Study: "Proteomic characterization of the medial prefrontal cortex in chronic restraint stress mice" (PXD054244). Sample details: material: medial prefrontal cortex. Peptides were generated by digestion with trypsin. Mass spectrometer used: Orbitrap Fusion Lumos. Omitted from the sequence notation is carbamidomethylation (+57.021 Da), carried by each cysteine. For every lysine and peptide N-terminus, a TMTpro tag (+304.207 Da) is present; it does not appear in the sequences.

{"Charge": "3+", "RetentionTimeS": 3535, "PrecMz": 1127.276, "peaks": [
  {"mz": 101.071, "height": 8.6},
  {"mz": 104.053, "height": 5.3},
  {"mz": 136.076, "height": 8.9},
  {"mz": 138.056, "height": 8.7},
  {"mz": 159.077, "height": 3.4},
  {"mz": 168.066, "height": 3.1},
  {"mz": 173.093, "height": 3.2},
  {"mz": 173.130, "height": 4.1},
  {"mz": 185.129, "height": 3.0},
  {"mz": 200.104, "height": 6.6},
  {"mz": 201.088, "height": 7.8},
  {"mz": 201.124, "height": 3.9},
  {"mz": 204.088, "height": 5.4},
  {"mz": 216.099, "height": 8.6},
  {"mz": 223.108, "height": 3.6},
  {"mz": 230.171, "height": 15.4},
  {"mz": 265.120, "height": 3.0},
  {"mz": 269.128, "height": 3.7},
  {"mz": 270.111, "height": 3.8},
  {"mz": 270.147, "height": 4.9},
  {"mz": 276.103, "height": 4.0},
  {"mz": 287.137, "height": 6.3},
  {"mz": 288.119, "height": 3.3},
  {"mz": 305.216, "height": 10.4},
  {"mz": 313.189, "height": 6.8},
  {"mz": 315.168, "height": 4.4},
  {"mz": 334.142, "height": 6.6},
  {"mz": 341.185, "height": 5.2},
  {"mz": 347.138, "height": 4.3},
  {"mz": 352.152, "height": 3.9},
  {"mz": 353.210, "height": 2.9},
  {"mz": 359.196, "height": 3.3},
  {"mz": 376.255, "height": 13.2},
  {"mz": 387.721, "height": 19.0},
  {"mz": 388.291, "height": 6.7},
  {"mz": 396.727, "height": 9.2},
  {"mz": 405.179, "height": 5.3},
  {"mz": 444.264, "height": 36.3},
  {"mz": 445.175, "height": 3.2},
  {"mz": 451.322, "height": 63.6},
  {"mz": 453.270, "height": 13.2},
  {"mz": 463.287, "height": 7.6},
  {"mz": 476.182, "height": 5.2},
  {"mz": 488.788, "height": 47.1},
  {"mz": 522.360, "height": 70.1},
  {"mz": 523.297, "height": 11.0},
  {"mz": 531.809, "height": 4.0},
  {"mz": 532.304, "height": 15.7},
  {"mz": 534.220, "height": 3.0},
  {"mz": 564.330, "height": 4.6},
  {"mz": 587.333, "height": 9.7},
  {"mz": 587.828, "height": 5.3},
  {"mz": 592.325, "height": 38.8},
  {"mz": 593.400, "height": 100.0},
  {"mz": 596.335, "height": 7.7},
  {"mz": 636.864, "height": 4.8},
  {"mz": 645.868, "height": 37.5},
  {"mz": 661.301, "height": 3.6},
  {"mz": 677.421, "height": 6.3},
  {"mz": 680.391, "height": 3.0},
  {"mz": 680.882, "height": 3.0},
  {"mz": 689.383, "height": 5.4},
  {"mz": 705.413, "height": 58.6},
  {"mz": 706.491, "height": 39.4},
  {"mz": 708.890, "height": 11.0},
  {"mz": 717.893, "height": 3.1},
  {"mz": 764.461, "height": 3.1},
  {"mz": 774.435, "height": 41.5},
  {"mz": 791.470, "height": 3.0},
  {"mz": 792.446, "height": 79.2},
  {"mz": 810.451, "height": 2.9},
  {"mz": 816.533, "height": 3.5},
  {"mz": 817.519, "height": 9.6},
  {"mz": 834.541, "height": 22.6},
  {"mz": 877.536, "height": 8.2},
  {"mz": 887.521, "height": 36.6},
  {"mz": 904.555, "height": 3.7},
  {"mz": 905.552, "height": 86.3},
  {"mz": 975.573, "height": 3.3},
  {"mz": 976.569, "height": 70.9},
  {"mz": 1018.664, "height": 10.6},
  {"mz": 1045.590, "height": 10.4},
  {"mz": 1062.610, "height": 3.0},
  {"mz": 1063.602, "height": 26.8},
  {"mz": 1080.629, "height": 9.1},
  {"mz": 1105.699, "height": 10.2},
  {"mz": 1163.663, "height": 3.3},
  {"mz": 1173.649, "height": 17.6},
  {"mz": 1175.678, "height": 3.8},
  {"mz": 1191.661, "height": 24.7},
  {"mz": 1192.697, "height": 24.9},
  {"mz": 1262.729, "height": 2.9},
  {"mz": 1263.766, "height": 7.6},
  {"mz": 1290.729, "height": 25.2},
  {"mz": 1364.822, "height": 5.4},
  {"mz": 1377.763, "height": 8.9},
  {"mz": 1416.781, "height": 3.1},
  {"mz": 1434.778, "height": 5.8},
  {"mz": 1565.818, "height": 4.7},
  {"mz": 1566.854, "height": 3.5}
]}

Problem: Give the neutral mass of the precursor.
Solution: Mass (neutral) 3378.806 Da, computed as (m/z − 1.00728) × 3.

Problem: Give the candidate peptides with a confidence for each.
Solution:
  ASEISIASQVSGMAESYTASSIAQIAAK | confident

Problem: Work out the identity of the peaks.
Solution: 451.322 (y1), 522.360 (y2), 593.400 (y3), 834.541 (y5), 1018.664 (y7), 1105.699 (y8), 1263.766 (y10), 1364.822 (y11), 376.255 (b1), 463.287 (b2), 592.325 (b3), 705.413 (b4), 792.446 (b5), 976.569 (b7), 1063.602 (b8), 1191.661 (b9), 1290.729 (b10), 1377.763 (b11), 1434.778 (b12), 1565.818 (b13), 817.519 (y5-NH3), 774.435 (b5-H2O), 887.521 (b6-H2O), 1045.590 (b8-H2O), 1173.649 (b9-H2O), 1416.781 (b12-H2O), 564.330 (a3), 677.421 (a4), 1163.663 (a9), 1262.729 (a10), 159.077 (internal AS), 173.093 (internal TA), 173.130 (internal IS-CO), 185.129 (internal IA), 200.104 (internal AQ), 201.088 (internal AE), 201.124 (internal IS), 216.099 (internal SQ), 265.120 (internal YT), 269.128 (internal ASQ-H2O), 270.111 (internal AES-H2O), 276.103 (internal SGM), 287.137 (internal ASQ), 288.119 (internal AES), 313.189 (internal IAQ), 315.168 (internal SQV), 334.142 (internal SYT-H2O), 347.138 (internal SGMA), 352.152 (internal SYT), 359.196 (internal SIAS), 101.071 (immonium Q), 104.053 (immonium M), 136.076 (immonium Y), 305.216 (cleaved tag)

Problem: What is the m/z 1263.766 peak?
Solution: The peak at m/z 1263.766 is assigned to y10, which represents the last 10 residues (ASSIAQIAAK), charge 1+.

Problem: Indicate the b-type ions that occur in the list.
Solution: b1, b2, b3, b4, b5, b7, b8, b9, b10, b11, b12 and b13.

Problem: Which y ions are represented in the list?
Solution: y1, y2, y3, y5, y7, y8, y10 and y11.

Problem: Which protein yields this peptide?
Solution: Isoform 2 of Membrane-associated phosphatidylinositol transfer protein 2 (Pitpnm2, Q6ZPQ6-2), residues 819 to 846 (shared; other genes: 2).